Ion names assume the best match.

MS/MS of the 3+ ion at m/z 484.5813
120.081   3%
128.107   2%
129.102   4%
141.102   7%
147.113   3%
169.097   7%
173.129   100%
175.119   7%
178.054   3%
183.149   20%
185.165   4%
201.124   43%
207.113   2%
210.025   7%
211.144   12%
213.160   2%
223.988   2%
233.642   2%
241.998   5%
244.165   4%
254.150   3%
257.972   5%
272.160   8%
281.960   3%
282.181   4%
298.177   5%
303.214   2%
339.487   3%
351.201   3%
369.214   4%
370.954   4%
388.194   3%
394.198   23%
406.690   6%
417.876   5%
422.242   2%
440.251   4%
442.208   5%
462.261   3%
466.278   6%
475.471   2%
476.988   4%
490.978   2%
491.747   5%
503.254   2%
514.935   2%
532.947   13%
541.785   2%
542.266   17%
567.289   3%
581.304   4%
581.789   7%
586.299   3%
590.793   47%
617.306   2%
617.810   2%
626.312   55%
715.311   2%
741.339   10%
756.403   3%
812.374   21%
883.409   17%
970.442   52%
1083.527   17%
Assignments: 175.119 (y1 +R); 303.214 (y2 +K); 466.278 (y3 +Y); 233.642 (y3 2+); 581.304 (y4 +D); 741.339 (y5 +C[Carbamidomethyl]); 812.374 (y6 +A); 406.690 (y6 2+); 883.409 (y7 +A); 442.208 (y7 2+); 970.442 (y8 +S); 1083.527 (y9 +L); 542.266 (y9 2+); 590.793 (y10 2+ +P); 394.198 (y10 3+); 626.312 (y11 2+ +A); 417.876 (y11 3+); 201.124 (b2 +TV); 272.160 (b3 +A); 369.214 (b4 +P); 581.789 (y10-H2O 2+); 617.306 (y11-H2O 2+); 254.150 (b3-H2O); 351.201 (b4-H2O); 173.129 (a2); 244.165 (a3); 141.102 (internal AP-CO); 169.097 (internal AP); 183.149 (internal PL-CO); 211.144 (internal PL); 282.181 (internal APL); 298.177 (internal PLS); 440.251 (internal PLSAA); 617.810 (y11-H2O 2+ isotope)
Putative IDs:
- TVAPLSAAC[Carbamidomethyl]DYKR, probability 99%
Theoretical neutral mass: 1450.7238 Da | Precursor mass error: -1.2 ppm | Matched intensity: 84% | Bond coverage: 11 of 12 | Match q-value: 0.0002 | From protein: Phosphoribosylamine--glycine ligase (purD, A0A916P4V0) | Species: Dehalococcoides mccartyi | Precursor neutral mass: 1450.722 Da | Order not shown by the fragments: T1-V2

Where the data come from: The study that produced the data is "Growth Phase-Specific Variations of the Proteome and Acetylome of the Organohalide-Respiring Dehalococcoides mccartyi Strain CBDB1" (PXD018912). Species: Dehalococcoides mccartyi CBDB1. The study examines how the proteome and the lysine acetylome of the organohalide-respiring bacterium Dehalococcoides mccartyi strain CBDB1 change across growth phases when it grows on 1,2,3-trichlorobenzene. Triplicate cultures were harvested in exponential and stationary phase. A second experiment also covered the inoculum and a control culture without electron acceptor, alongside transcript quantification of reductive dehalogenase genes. The sample: strain: CBDB1; material: cells; medium: carbonate-buffered synthetic medium with acetate, hydrogen and 1,2,3-trichlorobenzene. The protease used was trypsin.